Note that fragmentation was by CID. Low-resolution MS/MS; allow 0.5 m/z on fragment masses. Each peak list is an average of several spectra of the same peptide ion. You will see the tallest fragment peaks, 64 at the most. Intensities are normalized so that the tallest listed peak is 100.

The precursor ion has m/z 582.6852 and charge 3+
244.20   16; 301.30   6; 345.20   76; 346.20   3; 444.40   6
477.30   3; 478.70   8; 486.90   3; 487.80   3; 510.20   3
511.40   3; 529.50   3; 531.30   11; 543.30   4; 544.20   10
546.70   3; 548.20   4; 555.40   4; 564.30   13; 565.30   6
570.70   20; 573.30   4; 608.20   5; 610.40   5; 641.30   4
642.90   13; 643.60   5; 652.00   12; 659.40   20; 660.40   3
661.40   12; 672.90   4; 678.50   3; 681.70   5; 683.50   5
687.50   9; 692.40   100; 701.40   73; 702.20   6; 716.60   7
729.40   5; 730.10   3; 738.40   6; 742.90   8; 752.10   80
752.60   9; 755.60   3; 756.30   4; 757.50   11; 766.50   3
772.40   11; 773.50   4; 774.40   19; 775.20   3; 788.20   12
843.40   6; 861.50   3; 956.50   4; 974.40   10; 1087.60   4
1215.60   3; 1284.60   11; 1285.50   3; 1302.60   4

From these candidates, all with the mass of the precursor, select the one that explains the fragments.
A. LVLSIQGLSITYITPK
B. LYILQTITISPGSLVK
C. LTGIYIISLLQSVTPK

Best fit: C

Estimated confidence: 99%
What each peak is:
244.20: y(2)
345.20: y(3)
444.40: y(4)
486.90: y(9)++
531.30: y(5)
543.30: y(10)++
544.20: b(10)++
548.20: b(5)
641.30: y(6)-H2O
642.90: b(12)-H2O++
652.00: b(12)++
659.40: y(6)
660.40: y(6) M+1
661.40: b(6)
692.40: b(13)-H2O++
701.40: b(13)++
742.90: b(14)-H2O++
752.10: b(14)++
766.50: y(14)++
772.40: y(7)
773.50: y(7) M+1
774.40: b(7)
861.50: b(8)
1087.60: b(10)
1215.60: b(11)